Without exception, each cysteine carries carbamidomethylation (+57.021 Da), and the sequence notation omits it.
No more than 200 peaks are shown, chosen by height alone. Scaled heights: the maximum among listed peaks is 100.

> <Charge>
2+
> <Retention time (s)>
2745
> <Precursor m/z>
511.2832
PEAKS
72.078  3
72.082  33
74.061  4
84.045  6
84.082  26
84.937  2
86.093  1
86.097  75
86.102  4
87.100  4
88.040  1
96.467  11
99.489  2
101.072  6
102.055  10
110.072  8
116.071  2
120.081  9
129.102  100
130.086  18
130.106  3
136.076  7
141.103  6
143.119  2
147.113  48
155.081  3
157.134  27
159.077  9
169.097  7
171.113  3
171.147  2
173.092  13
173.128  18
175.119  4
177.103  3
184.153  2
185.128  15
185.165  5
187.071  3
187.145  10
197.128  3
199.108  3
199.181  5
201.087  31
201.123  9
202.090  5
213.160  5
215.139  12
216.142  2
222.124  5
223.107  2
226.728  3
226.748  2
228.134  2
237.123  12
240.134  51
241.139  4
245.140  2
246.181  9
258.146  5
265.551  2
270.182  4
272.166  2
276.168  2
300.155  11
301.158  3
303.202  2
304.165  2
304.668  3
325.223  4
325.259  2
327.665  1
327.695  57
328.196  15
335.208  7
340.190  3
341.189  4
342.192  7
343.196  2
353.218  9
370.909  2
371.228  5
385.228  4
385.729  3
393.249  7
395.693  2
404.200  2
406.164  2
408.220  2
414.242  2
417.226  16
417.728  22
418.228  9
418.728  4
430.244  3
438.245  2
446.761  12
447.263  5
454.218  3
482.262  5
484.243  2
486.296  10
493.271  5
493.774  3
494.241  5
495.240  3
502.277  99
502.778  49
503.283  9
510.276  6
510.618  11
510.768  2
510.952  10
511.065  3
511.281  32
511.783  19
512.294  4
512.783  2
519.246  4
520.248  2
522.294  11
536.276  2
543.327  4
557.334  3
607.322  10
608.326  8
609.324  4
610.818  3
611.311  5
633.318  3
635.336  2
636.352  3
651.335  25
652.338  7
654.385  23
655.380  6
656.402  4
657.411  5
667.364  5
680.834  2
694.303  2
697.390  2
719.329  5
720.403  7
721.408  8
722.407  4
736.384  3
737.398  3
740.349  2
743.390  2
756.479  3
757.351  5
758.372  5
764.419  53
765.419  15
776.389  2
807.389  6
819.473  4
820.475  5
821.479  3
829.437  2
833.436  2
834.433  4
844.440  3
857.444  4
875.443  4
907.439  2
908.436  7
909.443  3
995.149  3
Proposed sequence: EKLEEFVK
Estimated probability: 99%
Could also be: none
Modifications: none
Monoisotopic mass: 1020.5492 Da
Mass error: +2.6 ppm
Share of listed intensity explained: 52%
Bond coverage: 7 of 7
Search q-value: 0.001
Protein: Uncharacterized protein (WBGene00104946, A0A8R1YFW3)
Taxon: Pristionchus pacificus
Fragment matches: y1+ (147.113); y2+ (246.181); y3+ (393.249); y4+ (522.294); y5+ (651.335); y6+ (764.419); y7++ (446.761); b2+ (258.146); b3+ (371.228); b6+ (776.389); b7+ (875.443); y1-H2O+ (129.102); y1-NH3+ (130.086); y5-H2O+ (633.318); y7-NH3++ (438.245); b2-H2O+ (240.134); b3-H2O+ (353.218); b4-H2O+ (482.262); b6-H2O+ (758.372); b7-H2O+ (857.444); a1+ (102.055); prec-H2O++ (502.277); prec++ (511.281); int. EEF (406.164); int. LEEF (519.246); immonium V (72.082); immonium E-H2O (84.045); immonium K-NH3 (84.082); immonium L/I (86.097); immonium F (120.081); immonium L/I isotope (87.100); y1-H2O+ isotope (130.106); b2-H2O+ isotope (241.139); y7++ isotope (447.263); prec-H2O++ isotope (502.778); prec-H2O++ 2nd isotope (503.283); prec++ isotope (511.783); int. LEEF isotope (520.248); y5+ isotope (652.338); y6+ isotope (765.419)
Probable co-eluting peptide: AEVIIM[+15.9949]ATR, charge 2, m/z 510.28; its peaks: y1+ (175.119); b2+ (201.087); y2+ (276.168); b3+ (300.155); y4+ (494.241); y5+ (607.322); y6+ (720.403); y7+ (819.473)

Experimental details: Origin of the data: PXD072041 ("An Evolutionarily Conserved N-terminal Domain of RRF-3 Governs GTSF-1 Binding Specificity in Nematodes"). The study covers Caenorhabditis briggsae and Pristionchus pacificus. Conditions of this sample: material: whole animals (gravid adults); genotype: wild type; treatment: IgG control (rabbit IgG); time: adult; extract: immunoprecipitation. Digestion of the proteins employed trypsin. Measured on Q Exactive Plus (HCD).